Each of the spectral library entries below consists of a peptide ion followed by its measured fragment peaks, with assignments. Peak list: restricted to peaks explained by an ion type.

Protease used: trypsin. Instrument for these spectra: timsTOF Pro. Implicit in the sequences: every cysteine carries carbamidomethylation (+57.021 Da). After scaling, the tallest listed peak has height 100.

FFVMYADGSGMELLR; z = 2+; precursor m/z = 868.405
267.147|41 <a2>
295.140|83 <b2>
394.208|97 <b3>
507.239|19 <b4-H2O>
606.284|31 <y11++>
688.307|24 <b5>
718.389|33 <y6>
862.439|33 <y8>
874.366|20 <b7>
977.458|65 <y9>
1018.427|30 <b9>
1048.500|86 <y10>
1049.497|100 <y10 isotope>
1211.568|21 <y11>
1342.594|29 <y12>
Est. probability: 99%

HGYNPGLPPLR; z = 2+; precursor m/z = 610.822
330.150|8 <a3>
340.137|19 <b3-H2O>
358.145|14 <b3>
472.187|21 <b4>
482.305|55 <y4>
601.822|17 <prec-H2O++>
711.350|16 <a7>
732.436|12 <y7-NH3>
739.344|35 <b7>
749.463|100 <y7>
863.495|50 <y8>
1026.564|13 <y9>
1083.591|59 <y10>
Est. probability: 99%